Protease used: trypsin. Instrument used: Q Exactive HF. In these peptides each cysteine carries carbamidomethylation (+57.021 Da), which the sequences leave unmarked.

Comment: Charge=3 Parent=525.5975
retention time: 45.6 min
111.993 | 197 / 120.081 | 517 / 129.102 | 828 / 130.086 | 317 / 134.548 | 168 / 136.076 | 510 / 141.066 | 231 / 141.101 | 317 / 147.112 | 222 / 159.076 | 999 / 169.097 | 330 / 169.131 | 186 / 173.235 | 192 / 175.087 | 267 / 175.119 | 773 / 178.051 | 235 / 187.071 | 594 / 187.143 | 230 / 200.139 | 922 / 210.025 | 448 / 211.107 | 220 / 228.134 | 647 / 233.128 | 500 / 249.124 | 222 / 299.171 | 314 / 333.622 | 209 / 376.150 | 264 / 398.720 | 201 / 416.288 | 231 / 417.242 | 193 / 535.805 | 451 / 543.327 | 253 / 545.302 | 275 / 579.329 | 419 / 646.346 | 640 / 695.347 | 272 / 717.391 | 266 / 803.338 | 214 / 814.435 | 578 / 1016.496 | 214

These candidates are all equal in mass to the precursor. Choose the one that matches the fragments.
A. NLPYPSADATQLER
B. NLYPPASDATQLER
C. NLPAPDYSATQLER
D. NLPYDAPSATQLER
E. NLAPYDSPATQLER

E, NLAPYDSPATQLER.

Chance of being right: 0.99
Interpreted peaks: 200.139 (a2), 175.119 (y1), 228.134 (b2), 646.346 (y5), 814.435 (y7), 136.076 (immonium Y), 299.171 (b3), 545.302 (y4), 717.391 (y6), 376.150 (internal PYD), 211.107 (b2-NH3), 1016.496 (y9), 398.720 (y7-H2O^2), 417.242 (y3)